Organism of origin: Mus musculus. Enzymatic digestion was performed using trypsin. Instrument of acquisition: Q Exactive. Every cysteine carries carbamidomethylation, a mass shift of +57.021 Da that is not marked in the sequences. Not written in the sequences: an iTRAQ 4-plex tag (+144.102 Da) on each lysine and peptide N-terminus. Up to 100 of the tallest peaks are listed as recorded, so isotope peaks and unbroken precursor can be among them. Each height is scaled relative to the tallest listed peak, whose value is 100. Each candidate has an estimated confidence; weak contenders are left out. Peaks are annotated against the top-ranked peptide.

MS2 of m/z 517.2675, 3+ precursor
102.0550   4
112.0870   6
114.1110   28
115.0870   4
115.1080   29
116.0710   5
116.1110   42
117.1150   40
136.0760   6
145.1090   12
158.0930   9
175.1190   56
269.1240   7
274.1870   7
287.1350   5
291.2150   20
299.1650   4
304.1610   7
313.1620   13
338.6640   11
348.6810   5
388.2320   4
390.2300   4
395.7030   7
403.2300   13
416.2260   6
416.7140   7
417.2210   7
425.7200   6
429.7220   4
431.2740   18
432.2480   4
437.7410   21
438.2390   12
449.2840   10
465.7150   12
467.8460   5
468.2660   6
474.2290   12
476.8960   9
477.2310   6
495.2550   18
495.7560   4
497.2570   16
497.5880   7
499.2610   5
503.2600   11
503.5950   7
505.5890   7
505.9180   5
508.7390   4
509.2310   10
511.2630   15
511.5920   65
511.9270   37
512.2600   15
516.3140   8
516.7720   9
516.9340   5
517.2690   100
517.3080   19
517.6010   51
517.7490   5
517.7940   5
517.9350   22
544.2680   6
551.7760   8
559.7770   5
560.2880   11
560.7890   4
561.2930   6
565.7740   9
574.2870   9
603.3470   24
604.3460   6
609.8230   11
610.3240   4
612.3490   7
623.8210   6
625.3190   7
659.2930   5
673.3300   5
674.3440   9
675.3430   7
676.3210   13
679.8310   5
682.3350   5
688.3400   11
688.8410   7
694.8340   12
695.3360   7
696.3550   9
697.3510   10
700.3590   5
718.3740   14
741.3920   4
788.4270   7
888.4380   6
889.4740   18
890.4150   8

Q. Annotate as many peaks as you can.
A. 102.0550 [imm E] | 112.0870 [imm R-NH3] | 114.1110 [tag reporter] | 115.1080 [tag reporter] | 116.1110 [tag reporter] | 117.1150 [tag reporter] | 145.1090 [tag ion] | 158.0930 [y1-NH3] | 175.1190 [y1] | 287.1350 [y2-NH3] | 304.1610 [y2] | 338.6640 [b4++] | 403.2300 [y3] | 416.7140 [b5++] | 432.2480 [b2] | 437.7410 [y7++] | 438.2390 [y7++ iso1] | 465.7150 [b6-NH3++] | 474.2290 [b6++] | 495.2550 [y8++] | 495.7560 [y8++ iso1] | 508.7390 [b7-H2O++] | 509.2310 [b7-NH3++] | 511.2630 [precursor-H2O+++] | 511.5920 [precursor-NH3+++] | 511.9270 [precursor-NH3+++ iso1] | 512.2600 [precursor-NH3+++ iso2] | 517.2690 [precursor+++] | 517.6010 [precursor+++ iso1] | 517.9350 [precursor+++ iso2] | 544.2680 [b3-NH3] | 559.7770 [y9++] | 565.7740 [b8-NH3++] | 574.2870 [b8++] | 603.3470 [y5] | 604.3460 [y5 iso1] | 623.8210 [b9++] | 659.2930 [b4-NH3] | 676.3210 [b4] | 679.8310 [b10-NH3++] | 688.3400 [b10++] | 688.8410 [b10++ iso1] | 700.3590 [y6-H2O] | 718.3740 [y6]

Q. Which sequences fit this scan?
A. {"MREDRDSLVER": "99%"}

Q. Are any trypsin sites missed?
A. 2 missed: after R2 and R5.

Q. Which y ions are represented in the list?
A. y1, y2, y3, y5, y6, y7, y8 and y9.